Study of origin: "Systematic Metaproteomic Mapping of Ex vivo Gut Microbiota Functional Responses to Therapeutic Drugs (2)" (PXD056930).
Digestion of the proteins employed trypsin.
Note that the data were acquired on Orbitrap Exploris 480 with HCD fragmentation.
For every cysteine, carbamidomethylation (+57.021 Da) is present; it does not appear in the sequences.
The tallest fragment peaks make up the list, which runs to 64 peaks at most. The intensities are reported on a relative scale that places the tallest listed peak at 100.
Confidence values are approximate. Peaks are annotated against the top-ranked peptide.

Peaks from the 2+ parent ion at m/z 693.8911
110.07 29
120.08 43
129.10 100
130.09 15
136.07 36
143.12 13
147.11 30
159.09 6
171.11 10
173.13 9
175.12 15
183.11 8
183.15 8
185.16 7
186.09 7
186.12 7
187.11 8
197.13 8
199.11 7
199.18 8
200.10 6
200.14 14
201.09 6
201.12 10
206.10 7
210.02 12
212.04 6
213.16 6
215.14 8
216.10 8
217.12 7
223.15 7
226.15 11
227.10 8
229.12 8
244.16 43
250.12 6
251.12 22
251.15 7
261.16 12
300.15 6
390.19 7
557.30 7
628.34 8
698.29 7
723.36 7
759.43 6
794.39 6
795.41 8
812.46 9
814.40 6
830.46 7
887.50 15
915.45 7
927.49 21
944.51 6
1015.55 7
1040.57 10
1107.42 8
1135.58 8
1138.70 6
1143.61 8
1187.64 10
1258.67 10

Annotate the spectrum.
147.11 y1+ +K, 244.16 y2+ +P, 557.30 y5+ +NAQ, 628.34 y6+ +A, 812.46 y8+ +AL, 927.49 y9+ +D, 1040.57 y10+ +L, 1187.64 y11+ +F, 1258.67 y12+ +A, 200.14 b2+ +KA, 759.43 b7+, 1015.55 b10+ +ANA, 1143.61 b11+ +Q, 129.10 y1-H2O+, 130.09 y1-NH3+, 226.15 y2-H2O+, 183.11 b2-NH3+, 300.15 int. LDA, 120.08 imm(F)

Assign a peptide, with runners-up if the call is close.
KAFLDALANAQPK
Probability correct: 99%